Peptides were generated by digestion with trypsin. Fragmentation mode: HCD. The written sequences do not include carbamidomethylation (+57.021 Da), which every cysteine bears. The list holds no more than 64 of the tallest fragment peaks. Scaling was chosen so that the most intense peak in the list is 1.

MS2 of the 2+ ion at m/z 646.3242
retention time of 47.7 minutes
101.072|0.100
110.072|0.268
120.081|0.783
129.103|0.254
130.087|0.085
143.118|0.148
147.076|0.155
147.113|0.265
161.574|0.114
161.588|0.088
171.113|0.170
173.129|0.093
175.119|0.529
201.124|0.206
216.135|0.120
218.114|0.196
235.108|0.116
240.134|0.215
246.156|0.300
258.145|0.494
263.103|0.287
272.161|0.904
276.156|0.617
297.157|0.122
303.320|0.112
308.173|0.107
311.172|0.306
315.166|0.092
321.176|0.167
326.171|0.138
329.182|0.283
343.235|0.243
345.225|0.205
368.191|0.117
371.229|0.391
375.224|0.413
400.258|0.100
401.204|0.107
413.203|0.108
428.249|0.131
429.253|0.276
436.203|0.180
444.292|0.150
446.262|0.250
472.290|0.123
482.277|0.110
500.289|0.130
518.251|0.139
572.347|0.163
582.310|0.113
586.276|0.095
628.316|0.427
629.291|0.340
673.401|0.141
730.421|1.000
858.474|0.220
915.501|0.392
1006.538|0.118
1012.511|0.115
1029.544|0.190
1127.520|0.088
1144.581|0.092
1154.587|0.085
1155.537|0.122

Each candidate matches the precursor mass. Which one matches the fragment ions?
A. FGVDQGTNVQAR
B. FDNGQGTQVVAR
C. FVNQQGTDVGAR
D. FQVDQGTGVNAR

Candidate B. Matches among the b and y ions: 3 for A, 12 for B, 3 for C and 3 for D.

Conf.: 99%
Ions assigned: 175.119 = y1; 246.156 = y2; 345.225 = y3; 444.292 = y4; 572.347 = y5; 673.401 = y6; 730.421 = y7; 858.474 = y8; 915.501 = y9; 1029.544 = y10; 1144.581 = y11; 263.103 = b2; 1012.511 = y10-NH3; 235.108 = a2; 311.172 = int TQV-H2O; 329.182 = int TQV; 428.249 = int TQVV; 101.072 = immonium Q; 120.081 = immonium F